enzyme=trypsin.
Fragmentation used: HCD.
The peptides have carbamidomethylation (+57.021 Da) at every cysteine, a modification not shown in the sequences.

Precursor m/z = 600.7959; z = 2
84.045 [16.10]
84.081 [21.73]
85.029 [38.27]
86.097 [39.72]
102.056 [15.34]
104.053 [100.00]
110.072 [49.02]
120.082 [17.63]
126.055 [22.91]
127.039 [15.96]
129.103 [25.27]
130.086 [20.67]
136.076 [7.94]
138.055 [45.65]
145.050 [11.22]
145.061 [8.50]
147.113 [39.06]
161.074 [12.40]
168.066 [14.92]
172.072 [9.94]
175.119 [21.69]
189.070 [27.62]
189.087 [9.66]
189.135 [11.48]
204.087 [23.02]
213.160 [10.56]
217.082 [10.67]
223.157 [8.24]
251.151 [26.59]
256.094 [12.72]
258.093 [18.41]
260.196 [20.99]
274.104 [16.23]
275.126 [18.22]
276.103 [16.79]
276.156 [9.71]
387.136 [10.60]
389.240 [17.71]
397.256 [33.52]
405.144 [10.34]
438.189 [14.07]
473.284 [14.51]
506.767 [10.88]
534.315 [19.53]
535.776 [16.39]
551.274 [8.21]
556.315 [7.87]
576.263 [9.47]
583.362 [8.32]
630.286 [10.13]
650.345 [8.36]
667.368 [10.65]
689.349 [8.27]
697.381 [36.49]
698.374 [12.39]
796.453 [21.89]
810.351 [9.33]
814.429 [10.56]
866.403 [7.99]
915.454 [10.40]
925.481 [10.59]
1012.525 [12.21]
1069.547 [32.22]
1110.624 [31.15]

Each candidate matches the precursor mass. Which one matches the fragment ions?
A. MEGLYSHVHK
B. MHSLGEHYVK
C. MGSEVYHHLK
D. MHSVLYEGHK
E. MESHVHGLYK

The answer is C. Matches among the b and y ions: 2 for A, 2 for B, 13 for C, 2 for D and 2 for E.

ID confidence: confident
Fragment ions:
84.045  immonium E-H2O
84.081  immonium K-NH3
86.097  immonium L/I
102.056  immonium E
104.053  immonium M
110.072  immonium H
129.103  y1-H2O
130.086  y1-NH3
136.076  immonium Y
145.061  int(GS)
147.113  y1
161.074  a2
189.070  b2
189.087  int(SE-CO)
217.082  int(SE)
223.157  int(HL-CO)
251.151  int(HL)
256.094  int(GSE-H2O)
258.093  b3-H2O
260.196  y2
274.104  int(GSE)
275.126  int(HH)
276.103  b3
387.136  b4-H2O
397.256  y3
405.144  b4
438.189  int(YHH)
506.767  y8(2+)
534.315  y4
551.274  int(YHHL)
697.381  y5
796.453  y6
925.481  y7
1012.525  y8
1069.547  y9